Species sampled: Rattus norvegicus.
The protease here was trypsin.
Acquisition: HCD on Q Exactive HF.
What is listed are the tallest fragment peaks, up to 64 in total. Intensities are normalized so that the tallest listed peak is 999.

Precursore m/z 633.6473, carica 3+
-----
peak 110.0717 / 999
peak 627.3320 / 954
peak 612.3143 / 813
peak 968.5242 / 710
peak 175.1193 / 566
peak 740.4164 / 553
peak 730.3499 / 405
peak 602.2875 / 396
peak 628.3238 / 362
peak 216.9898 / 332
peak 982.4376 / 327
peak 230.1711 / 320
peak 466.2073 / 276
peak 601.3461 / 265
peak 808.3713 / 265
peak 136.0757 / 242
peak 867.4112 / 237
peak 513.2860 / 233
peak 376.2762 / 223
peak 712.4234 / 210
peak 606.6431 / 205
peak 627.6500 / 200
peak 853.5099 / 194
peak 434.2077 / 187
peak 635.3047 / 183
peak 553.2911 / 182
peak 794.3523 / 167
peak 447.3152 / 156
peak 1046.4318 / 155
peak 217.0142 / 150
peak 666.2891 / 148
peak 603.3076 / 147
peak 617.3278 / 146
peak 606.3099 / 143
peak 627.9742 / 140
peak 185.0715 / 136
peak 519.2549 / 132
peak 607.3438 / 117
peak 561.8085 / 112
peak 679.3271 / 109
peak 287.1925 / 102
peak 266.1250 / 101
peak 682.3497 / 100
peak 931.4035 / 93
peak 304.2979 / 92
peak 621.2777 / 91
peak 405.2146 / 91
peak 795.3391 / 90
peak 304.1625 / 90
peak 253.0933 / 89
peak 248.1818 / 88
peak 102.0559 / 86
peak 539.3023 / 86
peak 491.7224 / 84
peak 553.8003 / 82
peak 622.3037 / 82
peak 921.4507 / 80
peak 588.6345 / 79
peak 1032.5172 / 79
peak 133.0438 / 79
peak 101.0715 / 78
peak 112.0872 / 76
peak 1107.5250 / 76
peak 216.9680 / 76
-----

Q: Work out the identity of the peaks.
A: 101.0715 [Imm-Q], 102.0559 [Imm-E], 110.0717 [Imm-H], 112.0872 [Imm-R-NH3], 175.1193 [y1], 230.1711 [intact tag], 253.0933 [internal DH], 266.1250 [internal HQ], 287.1925 [b1], 304.1625 [y2], 405.2146 [y3], 434.2077 [y7-CH4SO++], 466.2073 [y7++], 513.2860 [b3], 519.2549 [y4], 553.2911 [b8++], 602.2875 [y5-CH4SO], 612.3143 [parent-CH4SO+++], 617.3278 [b9++], 627.3320 [b4], 627.6500 [parent-H2O+++], 627.9742 [parent-NH3+++], 666.2891 [y5], 712.4234 [a5], 730.3499 [y6-CH4SO], 740.4164 [b5], 794.3523 [y6], 853.5099 [b6], 867.4112 [y7-CH4SO], 931.4035 [y7], 968.5242 [b7], 982.4376 [y8-CH4SO], 1046.4318 [y8]

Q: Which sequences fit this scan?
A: [TMT6plex]-GPENLLDHQM[Oxidation]NTER (confident)

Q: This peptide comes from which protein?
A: Melanoma inhibitory activity protein 2 (Mia2, A0A8I5ZSK4), residues 1165 to 1178.